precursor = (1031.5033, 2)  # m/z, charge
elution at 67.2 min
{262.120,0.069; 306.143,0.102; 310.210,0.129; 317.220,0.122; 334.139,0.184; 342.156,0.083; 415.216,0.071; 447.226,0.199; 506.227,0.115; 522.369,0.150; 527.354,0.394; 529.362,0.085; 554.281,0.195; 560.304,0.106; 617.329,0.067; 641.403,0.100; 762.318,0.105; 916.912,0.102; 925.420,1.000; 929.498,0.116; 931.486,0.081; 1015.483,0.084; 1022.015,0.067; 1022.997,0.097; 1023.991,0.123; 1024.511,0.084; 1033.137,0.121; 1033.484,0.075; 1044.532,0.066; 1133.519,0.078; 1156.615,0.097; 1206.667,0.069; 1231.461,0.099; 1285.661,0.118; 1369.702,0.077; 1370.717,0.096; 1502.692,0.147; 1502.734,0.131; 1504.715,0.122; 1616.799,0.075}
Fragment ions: 527.354 = y5 | 447.226 = b3 | 334.139 = b2 | 1502.692 = y14 | 317.220 = y3 | 1285.661 = y12 | 929.498 = y9 | 560.304 = b4 | 306.143 = a2 | 641.403 = y6 | 1022.997 = prec-NH3^2+ | 1156.615 = y11 | 1133.519 = b9 | 617.329 = b5
ID: (cam)-FELLGC(cam)ELNGC(cam)ANPLGLK
ID confidence: 65%
Neutral mass: 2060.992 Da

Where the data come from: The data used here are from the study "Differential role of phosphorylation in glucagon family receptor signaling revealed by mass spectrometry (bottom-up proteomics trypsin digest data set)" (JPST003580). organism=Homo sapiens. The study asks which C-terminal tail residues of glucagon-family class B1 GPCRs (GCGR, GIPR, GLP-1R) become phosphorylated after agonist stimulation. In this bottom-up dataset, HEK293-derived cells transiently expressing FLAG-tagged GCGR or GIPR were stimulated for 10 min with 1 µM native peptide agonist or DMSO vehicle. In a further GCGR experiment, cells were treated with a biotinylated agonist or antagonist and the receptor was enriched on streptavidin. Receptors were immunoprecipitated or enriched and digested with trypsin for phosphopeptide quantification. Proteolytic enzyme: trypsin.